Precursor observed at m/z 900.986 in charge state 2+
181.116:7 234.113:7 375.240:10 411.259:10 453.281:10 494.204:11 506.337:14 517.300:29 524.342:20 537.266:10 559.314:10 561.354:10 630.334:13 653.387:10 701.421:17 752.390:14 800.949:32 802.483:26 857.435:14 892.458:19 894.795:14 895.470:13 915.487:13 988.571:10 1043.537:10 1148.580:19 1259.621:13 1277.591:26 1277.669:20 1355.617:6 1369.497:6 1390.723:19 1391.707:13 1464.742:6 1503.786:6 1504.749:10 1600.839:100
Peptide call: SLPLLEC(cam)WTALAALSR
Match confidence: very strong, 99%
Also possible: -
Mods: carbamidomethylation on C7 | Intensity explained: 69% | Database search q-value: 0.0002 | Neutral mass: 1799.957 Da
Peak labels:
181.116 7 ?
234.113 7 ?
375.240 10 y3
411.259 10 b4
453.281 10 ?
494.204 11 ?
506.337 14 b5-H2O
517.300 29 y5
524.342 20 b5
537.266 10 ?
559.314 10 ?
561.354 10 ?
630.334 13 y11-H2O++
653.387 10 b6
701.421 17 y7
752.390 14 y13++
800.949 32 y14++
802.483 26 y8
857.435 14 ?
892.458 19 precursor-NH3++
894.795 14 ?
895.470 13 ?
915.487 13 ?
988.571 10 y9
1043.537 10 ?
1148.580 19 y10
1259.621 13 y11-H2O
1277.591 26 ?
1277.669 20 y11
1355.617 6 ?
1369.497 6 ?
1390.723 19 y12
1391.707 13 y12 M+1
1464.742 6 ?
1503.786 6 y13
1504.749 10 ?
1600.839 100 y14

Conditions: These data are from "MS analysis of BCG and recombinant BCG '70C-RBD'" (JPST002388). The sample: organism: Mycobacterium bovis BCG; medium: Sauton medium; extract: SDS-PAGE gel band, in-gel trypsin digest. Digest: trypsin. The data come from TripleTOF 5600.